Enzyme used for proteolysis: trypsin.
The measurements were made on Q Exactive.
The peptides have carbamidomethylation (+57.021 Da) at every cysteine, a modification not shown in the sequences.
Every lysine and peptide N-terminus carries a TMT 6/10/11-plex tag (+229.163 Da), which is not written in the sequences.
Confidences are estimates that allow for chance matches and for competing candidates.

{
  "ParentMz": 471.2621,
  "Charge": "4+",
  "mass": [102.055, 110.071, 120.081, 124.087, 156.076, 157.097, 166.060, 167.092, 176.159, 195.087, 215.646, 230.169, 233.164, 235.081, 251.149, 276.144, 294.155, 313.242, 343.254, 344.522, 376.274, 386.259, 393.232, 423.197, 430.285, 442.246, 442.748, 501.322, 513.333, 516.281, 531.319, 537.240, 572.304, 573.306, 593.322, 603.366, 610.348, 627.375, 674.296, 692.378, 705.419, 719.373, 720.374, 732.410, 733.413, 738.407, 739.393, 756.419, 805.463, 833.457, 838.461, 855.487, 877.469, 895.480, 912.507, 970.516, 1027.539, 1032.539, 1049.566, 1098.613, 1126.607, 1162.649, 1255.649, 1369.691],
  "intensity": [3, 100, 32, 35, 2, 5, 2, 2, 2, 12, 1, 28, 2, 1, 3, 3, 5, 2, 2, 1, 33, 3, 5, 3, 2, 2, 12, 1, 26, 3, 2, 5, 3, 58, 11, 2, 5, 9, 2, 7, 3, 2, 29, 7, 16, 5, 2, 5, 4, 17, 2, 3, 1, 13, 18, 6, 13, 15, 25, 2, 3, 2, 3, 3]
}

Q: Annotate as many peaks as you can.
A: 102.055 -> imm(E); 110.071 -> imm(H); 120.081 -> imm(F); 157.097 -> int(GV); 167.092 -> int(HG-CO); 195.087 -> int(HG); 230.169 -> intact tag; 251.149 -> int(LH); 294.155 -> int(HGV); 376.274 -> y(1); 423.197 -> int(HGVE); 430.285 -> a(2); 513.333 -> y(2); 516.281 -> y(7)-H2O++; 573.306 -> b(3); 610.348 -> y(3)-NH3; 627.375 -> y(3); 692.378 -> a(4); 720.374 -> b(4); 738.407 -> y(4)-H2O; 739.393 -> y(4)-NH3; 756.419 -> y(4); 805.463 -> a(5); 833.457 -> b(5); 838.461 -> y(5)-NH3; 855.487 -> y(5); 895.480 -> y(6)-NH3; 912.507 -> y(6); 970.516 -> b(6); 1027.539 -> b(7); 1032.539 -> y(7)-NH3; 1049.566 -> y(7); 1098.613 -> a(8); 1126.607 -> b(8); 1162.649 -> y(8); 1255.649 -> b(9); 1369.691 -> b(10)

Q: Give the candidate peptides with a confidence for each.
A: DIDFLHGVENHK
Reliability: 98%
Alternatives: n/a

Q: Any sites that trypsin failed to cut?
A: None were missed.

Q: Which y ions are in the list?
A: y1, y2, y3, y4, y5, y6, y7 and y8.

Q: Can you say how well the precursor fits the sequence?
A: Calculated m/z 471.2610 implies an error of +2.3 ppm.

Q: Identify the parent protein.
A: Inosine-5'-monophosphate dehydrogenase (NEMVEDRAFT_v1g177384, A7RG06), residues 162 to 173.